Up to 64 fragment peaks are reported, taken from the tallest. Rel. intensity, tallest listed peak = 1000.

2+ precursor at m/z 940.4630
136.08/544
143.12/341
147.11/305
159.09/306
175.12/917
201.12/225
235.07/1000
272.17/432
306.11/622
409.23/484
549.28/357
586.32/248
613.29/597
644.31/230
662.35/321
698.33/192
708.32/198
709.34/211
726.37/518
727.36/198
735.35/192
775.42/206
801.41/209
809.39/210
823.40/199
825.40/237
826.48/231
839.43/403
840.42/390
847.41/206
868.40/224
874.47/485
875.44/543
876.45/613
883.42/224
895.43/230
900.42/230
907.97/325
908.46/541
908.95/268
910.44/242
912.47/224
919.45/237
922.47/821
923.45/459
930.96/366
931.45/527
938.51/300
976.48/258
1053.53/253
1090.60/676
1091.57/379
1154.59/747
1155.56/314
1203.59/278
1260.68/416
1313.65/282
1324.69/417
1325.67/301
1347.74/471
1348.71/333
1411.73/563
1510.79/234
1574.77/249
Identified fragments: y1 (175.12), y3 (409.23), y5 (613.29), y6 (726.37), y8 (938.51), y10 (1154.59), y12 (1324.69), y13 (1411.73), y14 (1574.77), b2 (235.07), b3 (306.11), y6-NH3 (709.34), y10-CH4SO (1090.60), y13-CH4SO (1347.74), prec-H2O++ (931.45), immonium Y (136.08)
Assignment: M[Oxidation]SAYSGITDVIIGM[Oxidation]PHR
Reliability: 99%
PTMs: oxidation on M1 and oxidation on M14
Elemental formula: C80H130N22O26S2
Precursor error: +7.8 ppm
Share of listed intensity explained: 37%
Protein: 2-oxoadipate dehydrogenase complex component E1 (DHTKD1, Q96HY7)
Protein positions: 208-224
Protein's organism: Homo sapiens
Residues whose order the peaks leave open: M1-S2, G6-I7, T8-D9, V10-I11, G13-M14, P15-H16

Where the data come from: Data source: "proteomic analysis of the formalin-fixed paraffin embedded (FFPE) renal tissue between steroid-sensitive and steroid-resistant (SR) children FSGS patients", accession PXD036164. organism=Homo sapiens. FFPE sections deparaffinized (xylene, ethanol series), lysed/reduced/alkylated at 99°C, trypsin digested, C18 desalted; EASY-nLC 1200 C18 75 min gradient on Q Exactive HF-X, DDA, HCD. Sample details: material: kidney biopsy, formalin-fixed paraffin-embedded; clinical group: focal segmental glomerulosclerosis (children). The digest was prepared with trypsin. These are HCD spectra.